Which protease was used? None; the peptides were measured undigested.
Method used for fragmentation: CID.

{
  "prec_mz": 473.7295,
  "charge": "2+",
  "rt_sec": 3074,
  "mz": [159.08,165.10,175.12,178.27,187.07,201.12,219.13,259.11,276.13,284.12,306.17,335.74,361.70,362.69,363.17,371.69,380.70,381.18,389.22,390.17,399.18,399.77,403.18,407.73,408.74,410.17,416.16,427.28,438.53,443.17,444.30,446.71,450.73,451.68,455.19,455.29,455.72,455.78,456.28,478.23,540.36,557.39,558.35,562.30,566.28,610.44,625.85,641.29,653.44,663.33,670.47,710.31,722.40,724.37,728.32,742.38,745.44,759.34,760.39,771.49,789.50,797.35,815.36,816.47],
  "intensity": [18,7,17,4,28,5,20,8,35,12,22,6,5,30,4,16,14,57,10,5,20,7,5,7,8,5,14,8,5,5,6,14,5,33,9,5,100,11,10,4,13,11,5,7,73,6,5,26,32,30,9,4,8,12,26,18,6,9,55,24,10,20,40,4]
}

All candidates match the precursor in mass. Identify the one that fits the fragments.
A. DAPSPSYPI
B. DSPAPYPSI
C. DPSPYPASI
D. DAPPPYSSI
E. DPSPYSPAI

D

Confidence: near certain
Peak assignments: 219.13: y2; 306.17: y3; 566.28: y5; 663.33: y6; 760.39: y7; 187.07: b2; 284.12: b3; 381.18: b4; 478.23: b5; 641.29: b6; 728.32: b7; 815.36: b8; 201.12: y2-H2O; 742.38: y7-H2O; 363.17: b4-H2O; 710.31: b7-H2O; 797.35: b8-H2O; 159.08: a2